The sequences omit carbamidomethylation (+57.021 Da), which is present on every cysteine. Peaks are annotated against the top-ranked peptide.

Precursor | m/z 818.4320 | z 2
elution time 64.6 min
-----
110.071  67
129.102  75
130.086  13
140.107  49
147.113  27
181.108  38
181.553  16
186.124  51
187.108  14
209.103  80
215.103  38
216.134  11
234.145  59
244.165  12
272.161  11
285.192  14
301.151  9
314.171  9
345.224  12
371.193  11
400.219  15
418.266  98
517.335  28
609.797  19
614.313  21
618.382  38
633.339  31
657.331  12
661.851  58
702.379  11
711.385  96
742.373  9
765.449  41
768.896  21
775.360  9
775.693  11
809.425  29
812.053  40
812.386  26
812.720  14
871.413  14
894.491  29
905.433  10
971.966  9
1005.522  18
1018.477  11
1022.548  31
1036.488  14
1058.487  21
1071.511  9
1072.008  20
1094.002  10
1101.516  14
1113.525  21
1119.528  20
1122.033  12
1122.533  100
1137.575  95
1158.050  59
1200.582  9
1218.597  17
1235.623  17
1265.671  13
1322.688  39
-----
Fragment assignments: y1-H2O at 129.102, y1-NH3 at 130.086, y1 at 147.113, internal GK at 186.124, a2 at 187.108, b2 at 215.103, y2-H2O at 216.134, y2 at 234.145, internal K[+56.0262]S-CO at 244.165, internal K[+56.0262]S at 272.161, internal VGK at 285.192, internal GKD at 301.151, b3 at 314.171, b4 at 371.193, internal DVGK at 400.219, y3 at 418.266, y4 at 517.335, b11++ at 609.797, b6 at 614.313, y5 at 618.382, y10++ at 633.339, y11++ at 661.851, y12-H2O++ at 702.379, y12++ at 711.385, b7 at 742.373, y6 at 765.449, y13++ at 768.896, p-H2O++ at 809.425, b8 at 871.413, y7 at 894.491, y8-NH3 at 1005.522, b9 at 1018.477, y8 at 1022.548, b10-H2O at 1101.516, b10 at 1119.528, y9 at 1137.575, b11-H2O at 1200.582, b11 at 1218.597, y10 at 1265.671, y11 at 1322.688
Candidate peptides:
#1 VDVGKDQEFTVK[+56.0262]SK (prob. 90%)
Mods: propionylation on K12 | Chemical formula: C72H118N18O25 | Monoisotopic mass: 1634.8516 Da | Cleavages seen: 13 of 13 | Protein: Filamin-A (FLNA, P21333) | Measured neutral mass: 1634.849 Da | Residues whose order the peaks leave open: none

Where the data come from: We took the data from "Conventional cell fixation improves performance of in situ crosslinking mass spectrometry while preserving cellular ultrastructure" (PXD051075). Organisms in this study: Escherichia coli and Homo sapiens. Sample conditions: strain: A549; material: cells; treatment: no fixation; dose: 1 mM labeling reagent; time: 30 min labeling; medium: Ham's F-12K with 10% FBS. The peptides result from digestion with trypsin. The mass spectrometer used was Orbitrap Eclipse, with HCD as the fragmentation method.